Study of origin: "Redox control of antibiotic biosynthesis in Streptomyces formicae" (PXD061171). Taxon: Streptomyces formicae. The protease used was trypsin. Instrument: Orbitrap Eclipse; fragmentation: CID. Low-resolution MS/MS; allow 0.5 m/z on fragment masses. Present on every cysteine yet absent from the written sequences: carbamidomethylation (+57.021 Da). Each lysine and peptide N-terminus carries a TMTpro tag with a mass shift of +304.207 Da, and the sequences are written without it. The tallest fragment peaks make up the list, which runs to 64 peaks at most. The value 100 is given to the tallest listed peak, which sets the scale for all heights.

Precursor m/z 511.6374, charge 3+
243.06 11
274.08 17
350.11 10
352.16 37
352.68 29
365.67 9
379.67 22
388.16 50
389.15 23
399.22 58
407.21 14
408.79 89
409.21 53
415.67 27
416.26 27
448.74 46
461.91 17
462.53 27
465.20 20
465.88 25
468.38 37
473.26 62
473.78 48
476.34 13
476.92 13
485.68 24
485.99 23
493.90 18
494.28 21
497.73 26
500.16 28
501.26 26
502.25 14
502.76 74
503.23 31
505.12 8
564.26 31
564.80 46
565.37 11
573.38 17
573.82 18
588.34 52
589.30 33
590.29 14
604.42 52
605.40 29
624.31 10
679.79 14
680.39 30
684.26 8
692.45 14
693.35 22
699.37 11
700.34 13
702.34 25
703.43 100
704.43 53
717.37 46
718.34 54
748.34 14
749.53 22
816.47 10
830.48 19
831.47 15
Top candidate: EAVVLESLNVR
Conf.: 99%
PTMs: only the fixed ones
Monoisotopic mass: 1531.8894 Da
Error: +0.6 ppm
Explained intensity: 34%
Bond coverage: 7 of 10
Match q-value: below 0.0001
Protein match: Uncharacterized protein (KY5_4551, A0A291QCZ3)
Protein positions: 177-187
Organism: Streptomyces formicae
What each peak is:
243.06 11 ?
274.08 17 y(2)
350.11 10 ?
352.16 37 ?
352.68 29 ?
365.67 9 ?
379.67 22 ?
388.16 50 y(3)
389.15 23 ?
399.22 58 ?
407.21 14 ?
408.79 89 b(5)++
409.21 53 ?
415.67 27 y(7)++
416.26 27 ?
448.74 46 ?
461.91 17 ?
462.53 27 ?
465.20 20 y(8)++
465.88 25 ?
468.38 37 ?
473.26 62 b(6)++
473.78 48 ?
476.34 13 ?
476.92 13 ?
485.68 24 ?
485.99 23 ?
493.90 18 ?
494.28 21 ?
497.73 26 ?
500.16 28 ?
501.26 26 y(4)
502.25 14 ?
502.76 74 ?
503.23 31 ?
505.12 8 ?
564.26 31 ?
564.80 46 ?
565.37 11 ?
573.38 17 b(8)++
573.82 18 ?
588.34 52 y(5)
589.30 33 ?
590.29 14 ?
604.42 52 b(3)
605.40 29 ?
624.31 10 ?
679.79 14 ?
680.39 30 ?
684.26 8 ?
692.45 14 ?
693.35 22 ?
699.37 11 ?
700.34 13 ?
702.34 25 ?
703.43 100 b(4)
704.43 53 b(4) isotope
717.37 46 y(6)
718.34 54 ?
748.34 14 ?
749.53 22 ?
816.47 10 b(5)
830.48 19 y(7)
831.47 15 ?